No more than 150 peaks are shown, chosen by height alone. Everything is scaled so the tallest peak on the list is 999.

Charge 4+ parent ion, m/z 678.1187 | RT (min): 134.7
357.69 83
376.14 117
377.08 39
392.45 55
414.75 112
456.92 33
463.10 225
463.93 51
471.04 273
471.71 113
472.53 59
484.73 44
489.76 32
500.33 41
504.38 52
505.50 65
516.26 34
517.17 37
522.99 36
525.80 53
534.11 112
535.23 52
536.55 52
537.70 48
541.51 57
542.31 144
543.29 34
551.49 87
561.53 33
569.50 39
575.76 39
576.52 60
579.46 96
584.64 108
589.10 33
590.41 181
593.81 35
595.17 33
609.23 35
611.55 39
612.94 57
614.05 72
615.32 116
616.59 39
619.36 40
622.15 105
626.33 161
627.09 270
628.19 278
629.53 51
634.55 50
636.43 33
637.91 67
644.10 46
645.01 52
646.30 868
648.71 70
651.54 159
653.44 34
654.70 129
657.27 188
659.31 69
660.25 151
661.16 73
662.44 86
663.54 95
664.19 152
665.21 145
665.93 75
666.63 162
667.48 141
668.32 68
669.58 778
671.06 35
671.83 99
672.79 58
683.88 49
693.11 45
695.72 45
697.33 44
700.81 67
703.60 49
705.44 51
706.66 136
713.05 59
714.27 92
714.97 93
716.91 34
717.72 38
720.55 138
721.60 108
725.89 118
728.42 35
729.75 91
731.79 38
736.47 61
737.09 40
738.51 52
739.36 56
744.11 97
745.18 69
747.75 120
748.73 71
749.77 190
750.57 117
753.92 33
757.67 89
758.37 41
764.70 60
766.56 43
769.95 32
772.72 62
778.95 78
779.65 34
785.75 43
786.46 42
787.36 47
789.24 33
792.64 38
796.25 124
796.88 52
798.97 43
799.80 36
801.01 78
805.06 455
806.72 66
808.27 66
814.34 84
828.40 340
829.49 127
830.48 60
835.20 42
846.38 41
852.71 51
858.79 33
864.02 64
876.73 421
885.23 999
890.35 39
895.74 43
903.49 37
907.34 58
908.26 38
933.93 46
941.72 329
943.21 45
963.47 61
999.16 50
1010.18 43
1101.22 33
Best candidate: (tmt)-NGVDVNIC(cam)NQNGLNALHLASK(tmt)
Estimated probability: 99%
Elemental formula: C109[13C]8H195N33[15N]2O36S | Monoisotopic mass: 2708.4434 Da | Precursor error: +0.9 ppm | Intensity explained: 28% | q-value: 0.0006 | Source protein: Ankyrin-3 (Ank3, G5E8K5) | Residues: 46-66 | Precursor neutral mass: 2708.446 Da
Assigned peaks:
y(1) 376.14
y(1) 13C 377.08
y(2) 463.10
y(2) 13C 463.93
b(3) 500.33
y(3) 534.11
y(3) 13C 535.23
b(4) 615.32
y(10)²⁺ 627.09
y(15)³⁺ 628.19
b(10)-H2O²⁺ 663.54
b(5) 714.27
b(11)-H2O²⁺ 720.55
y(12)²⁺ 747.75
y(13)²⁺ 805.06
b(13)²⁺ 814.34
b(6) 828.40
b(6) 13C 829.49
y(14)²⁺ 885.23
y(15)²⁺ 941.72

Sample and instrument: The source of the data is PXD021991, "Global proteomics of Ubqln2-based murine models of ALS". Species in the dataset: Homo sapiens and Mus musculus. Sample conditions: material: hippocampus; tmt channels: Ubqln2 knockout and wild type littermates mixed; method: TMT10-plex SPS-MS3, Orbitrap Fusion; fraction: 10. Digest: trypsin. Fragmentation: CID. Low-resolution MS/MS; allow 0.5 m/z on fragment masses.